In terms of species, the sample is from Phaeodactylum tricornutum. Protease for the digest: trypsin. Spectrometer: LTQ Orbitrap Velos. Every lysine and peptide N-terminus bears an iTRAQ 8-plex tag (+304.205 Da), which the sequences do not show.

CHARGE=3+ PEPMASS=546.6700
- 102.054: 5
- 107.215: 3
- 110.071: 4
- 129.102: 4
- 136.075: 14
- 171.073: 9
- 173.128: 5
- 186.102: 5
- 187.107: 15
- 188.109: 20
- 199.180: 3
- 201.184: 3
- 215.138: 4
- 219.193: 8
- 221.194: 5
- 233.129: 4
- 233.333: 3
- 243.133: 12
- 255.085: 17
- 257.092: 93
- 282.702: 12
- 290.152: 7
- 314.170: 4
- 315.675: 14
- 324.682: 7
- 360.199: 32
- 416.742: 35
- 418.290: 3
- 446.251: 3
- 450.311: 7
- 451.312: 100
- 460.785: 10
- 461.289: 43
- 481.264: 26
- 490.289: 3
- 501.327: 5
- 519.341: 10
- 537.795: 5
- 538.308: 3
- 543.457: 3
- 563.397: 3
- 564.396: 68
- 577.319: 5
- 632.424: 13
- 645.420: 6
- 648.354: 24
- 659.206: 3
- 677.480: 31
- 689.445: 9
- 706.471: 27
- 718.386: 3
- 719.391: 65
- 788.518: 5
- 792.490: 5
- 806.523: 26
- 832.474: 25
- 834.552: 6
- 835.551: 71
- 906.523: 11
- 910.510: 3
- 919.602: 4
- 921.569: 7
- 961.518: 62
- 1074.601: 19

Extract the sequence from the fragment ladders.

The 3+ precursor ion, m/z 546.6700, has neutral mass 1636.988 Da.

In the y series, reading runs from the C-terminus and begins at water plus a proton (19.018):
y1 451.312: +432.294 = K(+304.21)
y2 564.396: +113.084 = L/I
y3 677.480: +113.084 = L/I
y4 806.523: +129.043 = E
y5 919.602: +113.079 = L/I
The whole peptide (MH+) lies 718.39 above the last y ion, matching an unread stretch

b series | from N-terminus | start H+ (1.007):
b2 490.289: +489.282 = a gap that could be A + N, or G + Q, after taking off the terminal +304.21
b3 577.319: +87.030 = S
b4 648.354: +71.035 = A
b5 719.391: +71.037 = A
b6 832.474: +113.083 = L/I
b7 961.518: +129.044 = E
b8 1074.601: +113.083 = L/I
Last b -> MH+ - H2O (whole peptide): 545.38 = a gap that could be K(+304.21) + L/I

Result: [489.282 Da]SAALELLK, incomplete where a mass is shown. Any L could be I.

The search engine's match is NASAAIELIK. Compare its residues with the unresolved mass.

489.282 Da is (+304.21)-NA, whose residues add up to 489.285.
The whole peptide comes to 1636.997 Da, against 1636.988 measured.

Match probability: 0.99
Peak annotations: 102.054 (imm. E), 215.138 (internal IE-CO), 243.133 (internal IE), 282.702 (y2^2+), 314.170 (internal AIE), 451.312 (y1), 490.289 (b2), 564.396 (y2), 577.319 (b3), 648.354 (b4), 677.480 (y3), 719.391 (b5), 788.518 (y4-H2O), 806.523 (y4), 832.474 (b6), 919.602 (y5), 961.518 (b7), 1074.601 (b8)